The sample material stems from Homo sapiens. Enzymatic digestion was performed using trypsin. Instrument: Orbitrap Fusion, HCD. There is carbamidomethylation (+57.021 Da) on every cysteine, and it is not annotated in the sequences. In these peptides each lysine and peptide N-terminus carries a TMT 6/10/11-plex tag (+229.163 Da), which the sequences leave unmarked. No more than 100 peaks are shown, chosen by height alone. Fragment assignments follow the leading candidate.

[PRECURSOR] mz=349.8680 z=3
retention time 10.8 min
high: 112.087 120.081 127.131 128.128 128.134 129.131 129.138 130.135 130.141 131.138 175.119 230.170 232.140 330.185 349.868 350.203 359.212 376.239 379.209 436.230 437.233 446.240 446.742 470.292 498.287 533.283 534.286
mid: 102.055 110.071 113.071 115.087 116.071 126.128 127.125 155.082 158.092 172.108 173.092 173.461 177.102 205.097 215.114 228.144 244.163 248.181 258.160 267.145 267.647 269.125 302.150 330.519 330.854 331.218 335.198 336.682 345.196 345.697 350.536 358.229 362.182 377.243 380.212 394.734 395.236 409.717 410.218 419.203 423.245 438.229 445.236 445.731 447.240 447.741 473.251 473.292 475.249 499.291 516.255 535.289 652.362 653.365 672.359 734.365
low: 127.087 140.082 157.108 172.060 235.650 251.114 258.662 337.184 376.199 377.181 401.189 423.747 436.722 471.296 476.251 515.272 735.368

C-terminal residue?
R, that is, arginine.

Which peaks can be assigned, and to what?
* 175.12 = y1
* 232.14 = y2
* 379.21 = y3
* 436.23 = y4
* 533.28 = y5
* 267.15 = y5^2+
* 345.20 = y6^2+
* 359.21 = b1
* 258.16 = b2^2+
* 335.20 = b4^2+
* 157.11 = y1-H2O
* 158.09 = y1-NH3
* 215.11 = y2-NH3
* 362.18 = y3-NH3
* 419.20 = y4-NH3
* 516.26 = y5-NH3
* 672.36 = y6-NH3
* 336.68 = y6-NH3^2+
* 498.29 = b2-NH3
* 652.36 = b4-NH3
* 331.22 = a1
* 349.87 = prec^3+
* 127.09 = internal PG-CO
* 155.08 = internal PG
* 177.10 = internal GF-CO
* 205.10 = internal GF
* 302.15 = internal PGF
* 102.06 = E immonium
* 112.09 = R-NH3 immonium
* 120.08 = F immonium
* 230.17 = tag ion
* 126.13 = reporter ion
* 127.13 = reporter ion
* 127.13 = reporter ion
* 128.13 = reporter ion
* 128.13 = reporter ion
* 129.13 = reporter ion
* 129.14 = reporter ion
* 130.14 = reporter ion
* 130.14 = reporter ion
* 131.14 = reporter ion
* 258.66 = b2^2+ iso1
* 267.65 = y5^2+ iso1
* 337.18 = y6-NH3^2+ iso1
* 345.70 = y6^2+ iso1
* 350.20 = prec^3+ iso1
* 350.54 = prec^3+ iso2
* 380.21 = y3 iso1
* 437.23 = y4 iso1
* 499.29 = b2-NH3 iso1
* 534.29 = y5 iso1
* 535.29 = y5 iso2
* 653.37 = b4-NH3 iso1

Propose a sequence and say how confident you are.
ERPGFGR
Estimated confidence: 0.99

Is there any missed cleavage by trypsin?
None.

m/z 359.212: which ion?
Identity of m/z 359.212: b1 - the first residue (E), charge 1+.

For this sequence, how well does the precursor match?
Using the theoretical m/z of 349.8681, one obtains an error of -0.2 ppm.